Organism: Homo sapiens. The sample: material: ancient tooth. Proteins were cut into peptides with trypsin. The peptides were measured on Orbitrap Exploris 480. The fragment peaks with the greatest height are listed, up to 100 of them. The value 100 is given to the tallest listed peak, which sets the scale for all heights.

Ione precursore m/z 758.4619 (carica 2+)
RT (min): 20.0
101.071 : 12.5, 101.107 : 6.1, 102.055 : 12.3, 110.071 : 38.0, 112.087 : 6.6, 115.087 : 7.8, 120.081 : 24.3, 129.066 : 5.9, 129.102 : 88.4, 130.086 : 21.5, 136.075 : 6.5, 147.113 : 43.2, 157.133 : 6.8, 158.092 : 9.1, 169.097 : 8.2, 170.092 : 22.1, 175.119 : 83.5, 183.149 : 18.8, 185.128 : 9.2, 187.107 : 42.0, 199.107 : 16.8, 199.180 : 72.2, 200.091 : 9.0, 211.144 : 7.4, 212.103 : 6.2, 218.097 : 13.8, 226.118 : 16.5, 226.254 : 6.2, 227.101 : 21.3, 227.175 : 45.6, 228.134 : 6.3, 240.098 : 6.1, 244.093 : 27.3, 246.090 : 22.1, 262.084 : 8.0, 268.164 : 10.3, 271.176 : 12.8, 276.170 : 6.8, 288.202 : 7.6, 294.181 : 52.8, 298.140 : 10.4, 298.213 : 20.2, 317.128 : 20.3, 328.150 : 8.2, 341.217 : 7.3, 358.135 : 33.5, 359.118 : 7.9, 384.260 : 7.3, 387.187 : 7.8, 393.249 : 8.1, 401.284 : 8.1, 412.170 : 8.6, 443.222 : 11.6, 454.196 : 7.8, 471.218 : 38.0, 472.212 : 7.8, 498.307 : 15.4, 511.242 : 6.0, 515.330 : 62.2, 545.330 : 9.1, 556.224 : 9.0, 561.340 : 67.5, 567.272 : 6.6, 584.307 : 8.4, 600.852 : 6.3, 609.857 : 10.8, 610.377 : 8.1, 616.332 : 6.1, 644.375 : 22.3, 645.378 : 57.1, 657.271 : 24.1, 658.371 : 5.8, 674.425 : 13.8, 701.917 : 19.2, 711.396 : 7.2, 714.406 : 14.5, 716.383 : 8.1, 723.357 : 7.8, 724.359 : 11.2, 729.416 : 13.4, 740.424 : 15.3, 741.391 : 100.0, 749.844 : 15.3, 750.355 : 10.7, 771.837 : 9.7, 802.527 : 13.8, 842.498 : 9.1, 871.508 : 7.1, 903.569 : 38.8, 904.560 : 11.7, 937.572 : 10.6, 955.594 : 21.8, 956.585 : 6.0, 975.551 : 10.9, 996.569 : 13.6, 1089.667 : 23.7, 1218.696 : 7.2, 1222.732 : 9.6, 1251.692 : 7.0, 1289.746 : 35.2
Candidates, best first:
1) IIAEK(+58.01)TKIPAVFK	75%
Neutral mass: 1514.909 Da
Matched peaks: 147.113 (y1) | 294.181 (y2) | 393.249 (y3) | 561.340 (y5) | 674.425 (y6) | 802.527 (y7) | 903.569 (y8) | 1089.667 (y9) | 545.330 (y9²⁺) | 1218.696 (y10) | 609.857 (y10²⁺) | 1289.746 (y11) | 645.378 (y11²⁺) | 701.917 (y12²⁺) | 227.175 (b2) | 298.213 (b3) | 714.406 (b6) | 842.498 (b7) | 955.594 (b8) | 1222.732 (b11) | 129.102 (y1-H2O) | 130.086 (y1-NH3) | 276.170 (y2-H2O) | 600.852 (y10-H2O²⁺) | 937.572 (b8-H2O) | 199.180 (a2) | 268.164 (PAV internal) | 387.187 (AEK(+58.01) internal) | 101.107 (Imm-K) | 102.055 (Imm-E) | 120.081 (Imm-F)